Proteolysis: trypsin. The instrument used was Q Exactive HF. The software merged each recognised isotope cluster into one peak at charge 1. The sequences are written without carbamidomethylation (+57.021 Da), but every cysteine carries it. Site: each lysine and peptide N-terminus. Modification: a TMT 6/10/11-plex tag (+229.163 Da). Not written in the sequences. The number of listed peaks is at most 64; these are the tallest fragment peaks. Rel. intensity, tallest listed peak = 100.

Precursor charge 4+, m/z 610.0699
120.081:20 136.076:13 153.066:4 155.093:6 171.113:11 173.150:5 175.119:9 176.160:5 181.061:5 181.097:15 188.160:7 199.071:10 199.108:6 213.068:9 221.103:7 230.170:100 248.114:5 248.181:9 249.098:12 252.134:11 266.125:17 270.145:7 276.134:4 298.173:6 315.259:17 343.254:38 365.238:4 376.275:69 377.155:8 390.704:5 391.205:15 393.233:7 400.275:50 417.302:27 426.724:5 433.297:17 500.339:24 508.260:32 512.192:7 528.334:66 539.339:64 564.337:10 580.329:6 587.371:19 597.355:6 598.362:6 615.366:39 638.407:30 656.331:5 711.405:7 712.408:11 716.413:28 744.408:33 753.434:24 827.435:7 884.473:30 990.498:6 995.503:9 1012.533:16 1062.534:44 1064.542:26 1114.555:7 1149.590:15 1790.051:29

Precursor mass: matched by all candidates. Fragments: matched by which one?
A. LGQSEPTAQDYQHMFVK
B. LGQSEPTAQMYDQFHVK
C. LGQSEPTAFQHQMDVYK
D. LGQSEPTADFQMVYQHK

C, peptide LGQSEPTAFQHQMDVYK. Matched b and y ion counts: 6 for A, 6 for B, 12 for C and 6 for D.

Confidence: 99%
Fragment ions:
immonium F: 120.081
immonium Y: 136.076
int(PT-CO): 171.113
int(PT-H2O): 181.097
int(PT): 199.108
intact tag: 230.170
int(PTA-H2O): 252.134
int(QH): 266.125
int(PTA): 270.145
int(FQ): 276.134
a1: 315.259
b1: 343.254
y1: 376.275
b2: 400.275
a3: 500.339
int(HQMD): 512.192
b3: 528.334
y2: 539.339
a4: 587.371
b4-H2O: 597.355
b4: 615.366
y3: 638.407
a5: 716.413
b5: 744.408
y4: 753.434
y5: 884.473
y6-NH3: 995.503
y6: 1012.533
y7: 1149.590